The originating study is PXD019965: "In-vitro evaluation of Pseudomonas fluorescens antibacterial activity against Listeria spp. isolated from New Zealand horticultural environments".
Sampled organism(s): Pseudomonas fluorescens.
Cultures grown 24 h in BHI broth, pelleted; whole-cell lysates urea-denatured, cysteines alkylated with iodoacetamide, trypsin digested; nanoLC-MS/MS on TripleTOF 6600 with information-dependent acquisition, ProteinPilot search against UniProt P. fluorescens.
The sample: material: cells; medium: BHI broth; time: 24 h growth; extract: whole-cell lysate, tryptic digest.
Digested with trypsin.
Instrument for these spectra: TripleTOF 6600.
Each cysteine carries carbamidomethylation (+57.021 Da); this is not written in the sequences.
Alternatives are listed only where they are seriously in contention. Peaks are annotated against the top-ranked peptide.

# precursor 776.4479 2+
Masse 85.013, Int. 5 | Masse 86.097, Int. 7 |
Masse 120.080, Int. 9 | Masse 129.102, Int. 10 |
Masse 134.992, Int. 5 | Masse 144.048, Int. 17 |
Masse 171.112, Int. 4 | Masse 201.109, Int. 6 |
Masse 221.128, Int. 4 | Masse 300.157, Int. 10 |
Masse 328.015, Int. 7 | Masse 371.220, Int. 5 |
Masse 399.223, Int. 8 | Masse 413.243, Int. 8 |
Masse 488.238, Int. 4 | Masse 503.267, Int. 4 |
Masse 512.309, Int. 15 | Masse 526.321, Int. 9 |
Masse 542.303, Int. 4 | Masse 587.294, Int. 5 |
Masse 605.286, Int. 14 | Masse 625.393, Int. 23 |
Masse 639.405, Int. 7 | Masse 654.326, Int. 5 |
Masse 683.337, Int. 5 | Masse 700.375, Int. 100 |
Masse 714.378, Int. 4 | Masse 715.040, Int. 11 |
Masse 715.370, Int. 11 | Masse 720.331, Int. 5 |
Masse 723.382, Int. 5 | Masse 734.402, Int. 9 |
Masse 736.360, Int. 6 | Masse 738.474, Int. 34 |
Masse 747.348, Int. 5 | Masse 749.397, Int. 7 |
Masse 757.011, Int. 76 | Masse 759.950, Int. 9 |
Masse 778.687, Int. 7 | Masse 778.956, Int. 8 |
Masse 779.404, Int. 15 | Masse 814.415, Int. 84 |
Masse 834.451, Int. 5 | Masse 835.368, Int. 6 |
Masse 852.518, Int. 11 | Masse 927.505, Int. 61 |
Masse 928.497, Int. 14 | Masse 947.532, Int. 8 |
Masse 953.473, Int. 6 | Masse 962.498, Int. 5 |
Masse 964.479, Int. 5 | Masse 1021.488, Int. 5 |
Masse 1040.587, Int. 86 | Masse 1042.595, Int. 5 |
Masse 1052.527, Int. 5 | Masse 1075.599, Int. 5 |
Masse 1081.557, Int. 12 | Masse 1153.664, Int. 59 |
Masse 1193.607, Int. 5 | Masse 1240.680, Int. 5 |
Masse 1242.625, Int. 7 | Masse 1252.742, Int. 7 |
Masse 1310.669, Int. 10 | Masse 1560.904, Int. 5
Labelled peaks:
- 86.097: L/I immonium
- 171.112: b2+
- 300.157: b3+
- 399.223: b4+
- 413.243: int. AEVI
- 512.309: b5+
- 625.393: b6+
- 683.337: y6-NH3+
- 700.375: y6+
- 738.474: b7+
- 814.415: y7+
- 852.518: b8+
- 927.505: y8+
- 1040.587: y9+
- 1153.664: y10+
- 1252.742: y11+
Peptide call: VAEVILLNPQQATR
P(correct): 99%
PTMs: none; Formula: C68H118N20O21; Calculated mass: 1550.8780 Da; Explained intensity: 56%; Backbone bonds with an ion: 7 of 13; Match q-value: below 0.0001; Observed mass: 1550.881 Da